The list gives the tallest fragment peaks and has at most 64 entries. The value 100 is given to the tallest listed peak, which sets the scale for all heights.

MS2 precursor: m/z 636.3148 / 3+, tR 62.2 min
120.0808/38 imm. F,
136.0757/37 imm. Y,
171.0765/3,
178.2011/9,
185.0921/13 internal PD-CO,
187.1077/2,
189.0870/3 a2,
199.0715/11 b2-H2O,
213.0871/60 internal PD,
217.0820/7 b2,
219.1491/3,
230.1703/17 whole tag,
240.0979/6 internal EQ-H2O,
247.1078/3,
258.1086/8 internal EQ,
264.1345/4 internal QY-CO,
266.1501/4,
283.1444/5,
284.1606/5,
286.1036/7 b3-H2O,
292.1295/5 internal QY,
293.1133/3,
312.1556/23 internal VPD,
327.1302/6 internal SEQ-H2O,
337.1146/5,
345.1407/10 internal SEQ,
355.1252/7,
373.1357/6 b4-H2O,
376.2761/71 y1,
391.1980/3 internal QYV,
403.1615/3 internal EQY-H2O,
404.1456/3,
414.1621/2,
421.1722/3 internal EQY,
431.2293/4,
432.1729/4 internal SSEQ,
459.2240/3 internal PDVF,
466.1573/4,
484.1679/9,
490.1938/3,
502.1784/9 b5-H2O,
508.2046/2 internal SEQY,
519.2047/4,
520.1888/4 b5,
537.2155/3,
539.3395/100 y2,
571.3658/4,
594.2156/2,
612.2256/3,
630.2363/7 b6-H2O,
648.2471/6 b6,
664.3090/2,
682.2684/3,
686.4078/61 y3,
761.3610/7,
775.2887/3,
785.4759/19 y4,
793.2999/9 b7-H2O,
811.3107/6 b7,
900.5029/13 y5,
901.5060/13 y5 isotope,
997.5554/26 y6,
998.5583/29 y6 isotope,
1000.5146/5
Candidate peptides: {"ESSSEQYVPDVFYK[TMT6plex]": "99%"}
Mods: a TMT 6/10/11-plex tag on K14; Formula: C84[13C]4H128N17[15N]O29; Theoretical neutral mass: 1905.9199 Da; Mass error: +1.4 ppm; Backbone bonds with an ion: 10 of 13; Measured neutral mass: 1905.923 Da

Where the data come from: The sample was taken from Mus musculus. Sample details: run type: fraction series; material: liver; genotype: Hlcs floxed; time: 24 h fasted; tmt mix: eGFP-injected control and iCre-injected Hlcs liver knockout; fraction: 18. Enzymatic digestion was performed using trypsin. The fragmentation method was HCD, and the measurements were made on Orbitrap Fusion Lumos.